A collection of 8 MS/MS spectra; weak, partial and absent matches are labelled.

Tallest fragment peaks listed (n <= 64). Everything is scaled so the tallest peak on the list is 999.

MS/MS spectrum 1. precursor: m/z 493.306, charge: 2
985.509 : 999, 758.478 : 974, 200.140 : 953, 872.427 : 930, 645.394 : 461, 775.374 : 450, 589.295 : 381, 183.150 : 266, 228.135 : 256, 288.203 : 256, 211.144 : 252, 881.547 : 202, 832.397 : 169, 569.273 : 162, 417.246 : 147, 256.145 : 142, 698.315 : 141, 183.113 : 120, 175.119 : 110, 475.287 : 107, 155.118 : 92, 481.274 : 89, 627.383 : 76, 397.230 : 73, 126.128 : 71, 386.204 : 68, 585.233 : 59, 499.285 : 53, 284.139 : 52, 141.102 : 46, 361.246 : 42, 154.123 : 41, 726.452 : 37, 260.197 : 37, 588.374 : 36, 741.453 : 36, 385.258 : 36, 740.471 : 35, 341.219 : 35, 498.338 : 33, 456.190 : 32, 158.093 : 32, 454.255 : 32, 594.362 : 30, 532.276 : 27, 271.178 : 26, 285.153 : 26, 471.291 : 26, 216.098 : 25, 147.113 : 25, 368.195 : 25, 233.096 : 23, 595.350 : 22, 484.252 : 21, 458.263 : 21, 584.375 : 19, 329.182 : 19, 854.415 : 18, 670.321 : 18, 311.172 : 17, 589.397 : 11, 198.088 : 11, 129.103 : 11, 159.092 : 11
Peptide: NILGINTLK (very high)
Calculated mass: 984.5968 Da; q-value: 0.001
Marked peaks: [(147.113, "y1"), (260.197, "y2"), (361.246, "y3"), (475.287, "y4"), (588.374, "y5"), (645.394, "y6"), (758.478, "y7"), (228.135, "b2"), (341.219, "b3"), (129.103, "y1-H2O"), (458.263, "y4-NH3"), (627.383, "y6-H2O"), (740.471, "y7-H2O"), (741.453, "y7-NH3"), (200.140, "a2"), (311.172, "int. INT-H2O"), (329.182, "int. INT"), (386.204, "int. GINT")]

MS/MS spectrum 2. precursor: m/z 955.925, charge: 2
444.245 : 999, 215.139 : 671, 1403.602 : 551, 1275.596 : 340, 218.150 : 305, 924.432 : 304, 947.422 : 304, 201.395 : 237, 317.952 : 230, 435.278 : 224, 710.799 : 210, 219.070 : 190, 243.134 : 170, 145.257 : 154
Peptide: EIEEAM[Oxidation]NTFDRDPEAK (low)
Marked peaks: [(218.150, "y2"), (444.245, "y4"), (243.134, "b2"), (1275.596, "y11-CH4SO"), (1403.602, "b12-CH4SO"), (215.139, "a2"), (947.422, "precursor-NH3^2+")]

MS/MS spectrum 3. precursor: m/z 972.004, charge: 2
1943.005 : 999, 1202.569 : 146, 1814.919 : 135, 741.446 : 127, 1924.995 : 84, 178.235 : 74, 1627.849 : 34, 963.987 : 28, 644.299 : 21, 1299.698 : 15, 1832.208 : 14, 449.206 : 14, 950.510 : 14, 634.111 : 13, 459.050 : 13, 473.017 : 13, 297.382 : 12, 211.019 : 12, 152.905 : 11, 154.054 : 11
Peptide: VTDRGDSVASVDMRPLPK (low)
Marked peaks: [(741.446, "y6"), (1299.698, "y12"), (1627.849, "y15"), (644.299, "b6"), (1202.569, "b12"), (1943.005, "precursor")]

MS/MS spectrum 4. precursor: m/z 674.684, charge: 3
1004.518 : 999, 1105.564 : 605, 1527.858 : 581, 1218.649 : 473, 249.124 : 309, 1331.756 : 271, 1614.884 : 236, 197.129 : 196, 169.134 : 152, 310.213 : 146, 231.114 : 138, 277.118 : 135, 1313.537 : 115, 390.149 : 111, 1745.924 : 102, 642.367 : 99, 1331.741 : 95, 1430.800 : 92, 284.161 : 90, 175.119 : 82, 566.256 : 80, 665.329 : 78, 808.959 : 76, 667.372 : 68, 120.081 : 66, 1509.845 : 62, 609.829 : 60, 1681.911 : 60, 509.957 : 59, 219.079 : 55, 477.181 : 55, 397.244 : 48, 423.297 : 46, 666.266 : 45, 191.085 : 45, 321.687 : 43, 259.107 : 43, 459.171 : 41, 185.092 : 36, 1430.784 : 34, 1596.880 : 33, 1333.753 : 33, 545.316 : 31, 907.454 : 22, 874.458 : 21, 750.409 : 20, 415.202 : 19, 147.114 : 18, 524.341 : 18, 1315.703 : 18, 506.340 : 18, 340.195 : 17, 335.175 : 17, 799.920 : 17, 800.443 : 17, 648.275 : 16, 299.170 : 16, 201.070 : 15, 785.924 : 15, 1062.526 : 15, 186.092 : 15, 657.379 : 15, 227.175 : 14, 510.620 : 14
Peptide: EFMSPVILTPNKVEFDR (very high)
Calculated mass: 2021.0292 Da; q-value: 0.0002
Marked peaks: [(175.119, "y1"), (566.256, "y4"), (665.329, "y5"), (1004.518, "y8"), (1105.564, "y9"), (1218.649, "y10"), (609.829, "y10^2+"), (1331.741, "y11"), (1430.800, "y12"), (1527.858, "y13"), (1614.884, "y14"), (1745.924, "y15"), (277.118, "b2"), (1509.845, "y13-H2O"), (1596.880, "y14-H2O"), (259.107, "b2-H2O"), (390.149, "b3-H2O"), (477.181, "b4-H2O"), (249.124, "a2"), (169.134, "int. PV-CO"), (185.092, "int. SP"), (191.085, "int. MS-CO"), (197.129, "int. PV"), (201.070, "int. MS-H2O"), (219.079, "int. MS"), (227.175, "int. IL"), (284.161, "int. SPV"), (310.213, "int. PVI"), (340.195, "int. PNK"), (397.244, "int. SPVI"), (415.202, "int. MSPV"), (423.297, "int. PVIL"), (524.341, "int. PVILT"), (120.081, "imm. F")]

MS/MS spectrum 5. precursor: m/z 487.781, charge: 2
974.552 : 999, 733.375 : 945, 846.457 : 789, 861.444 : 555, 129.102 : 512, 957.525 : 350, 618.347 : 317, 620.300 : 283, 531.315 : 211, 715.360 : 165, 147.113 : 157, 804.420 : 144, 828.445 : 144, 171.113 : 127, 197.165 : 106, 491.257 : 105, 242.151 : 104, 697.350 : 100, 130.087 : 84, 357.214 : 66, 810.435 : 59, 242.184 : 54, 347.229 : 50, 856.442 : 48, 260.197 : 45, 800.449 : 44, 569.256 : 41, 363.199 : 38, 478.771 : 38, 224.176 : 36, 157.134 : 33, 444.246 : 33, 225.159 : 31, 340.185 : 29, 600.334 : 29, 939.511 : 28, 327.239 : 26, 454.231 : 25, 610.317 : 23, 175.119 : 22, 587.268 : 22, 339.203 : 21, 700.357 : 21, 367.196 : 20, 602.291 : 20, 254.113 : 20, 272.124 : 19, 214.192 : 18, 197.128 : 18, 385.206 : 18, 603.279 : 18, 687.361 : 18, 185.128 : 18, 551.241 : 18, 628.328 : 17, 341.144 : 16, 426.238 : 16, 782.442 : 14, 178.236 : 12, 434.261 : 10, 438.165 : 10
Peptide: KLDSPSSLK (very high)
Calculated mass: 973.5444 Da; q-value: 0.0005
Marked peaks: [(147.113, "y1"), (260.197, "y2"), (347.229, "y3"), (434.261, "y4"), (531.315, "y5"), (618.347, "y6"), (733.375, "y7"), (846.457, "y8"), (242.184, "b2"), (357.214, "b3"), (444.246, "b4"), (628.328, "b6"), (715.360, "b7"), (828.445, "b8"), (129.102, "y1-H2O"), (130.087, "y1-NH3"), (600.334, "y6-H2O"), (224.176, "b2-H2O"), (225.159, "b2-NH3"), (339.203, "b3-H2O"), (340.185, "b3-NH3"), (426.238, "b4-H2O"), (610.317, "b6-H2O"), (697.350, "b7-H2O"), (810.435, "b8-H2O"), (214.192, "a2"), (800.449, "a8"), (478.771, "precursor-H2O^2+"), (974.552, "precursor"), (254.113, "int. SPS-H2O"), (272.124, "int. SPS"), (385.206, "int. PSSL")]

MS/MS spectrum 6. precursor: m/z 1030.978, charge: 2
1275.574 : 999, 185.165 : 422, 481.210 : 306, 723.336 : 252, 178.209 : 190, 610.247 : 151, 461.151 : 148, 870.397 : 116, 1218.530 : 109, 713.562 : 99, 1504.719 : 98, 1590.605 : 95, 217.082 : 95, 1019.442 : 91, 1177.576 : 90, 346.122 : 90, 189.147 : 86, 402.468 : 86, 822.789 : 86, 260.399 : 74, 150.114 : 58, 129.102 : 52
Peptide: IVTDEDIGSNFFLEC[Carbamidomethyl]SSK (high)
Calculated mass: 2059.9408 Da; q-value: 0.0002
Marked peaks: [(481.210, "y4"), (610.247, "y5"), (723.336, "y6"), (870.397, "y7"), (1218.530, "y10"), (1275.574, "y11"), (129.102, "y1-H2O"), (185.165, "a2"), (217.082, "int. TD"), (346.122, "int. TDE"), (461.151, "int. TDED")]

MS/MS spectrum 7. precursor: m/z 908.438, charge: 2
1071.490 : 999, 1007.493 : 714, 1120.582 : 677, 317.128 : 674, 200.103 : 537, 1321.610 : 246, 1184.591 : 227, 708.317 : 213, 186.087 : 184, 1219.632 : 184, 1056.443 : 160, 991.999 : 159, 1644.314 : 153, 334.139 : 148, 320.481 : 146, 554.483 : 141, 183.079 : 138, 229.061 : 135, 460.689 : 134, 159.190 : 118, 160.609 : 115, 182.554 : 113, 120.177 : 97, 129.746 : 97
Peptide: AQAFDVLSSM[Oxidation]ANVAGYR (low)
Marked peaks: [(1071.490, "y10"), (1184.591, "y11"), (200.103, "b2"), (1007.493, "y10-CH4SO"), (1120.582, "y11-CH4SO"), (183.079, "b2-NH3"), (334.139, "int. AFD")]

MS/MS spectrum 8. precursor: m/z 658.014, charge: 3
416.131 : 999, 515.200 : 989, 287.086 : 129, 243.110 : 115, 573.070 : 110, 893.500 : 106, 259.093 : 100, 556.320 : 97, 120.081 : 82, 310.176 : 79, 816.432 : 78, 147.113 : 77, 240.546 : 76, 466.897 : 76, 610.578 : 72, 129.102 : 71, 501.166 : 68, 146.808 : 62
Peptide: NQVDHLTATVSHLFVYK (high)
Calculated mass: 1971.0214 Da; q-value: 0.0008
Marked peaks: [(147.113, "y1"), (310.176, "y2"), (556.320, "y4"), (893.500, "y7"), (243.110, "b2"), (129.102, "y1-H2O"), (120.081, "imm. F")]

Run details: Species listed for the study: Spodoptera frugiperda and Trichoplusia ni. The proteins had been digested by trypsin. Fragment peaks have been charge-reduced to 1+ wherever their charge could be determined.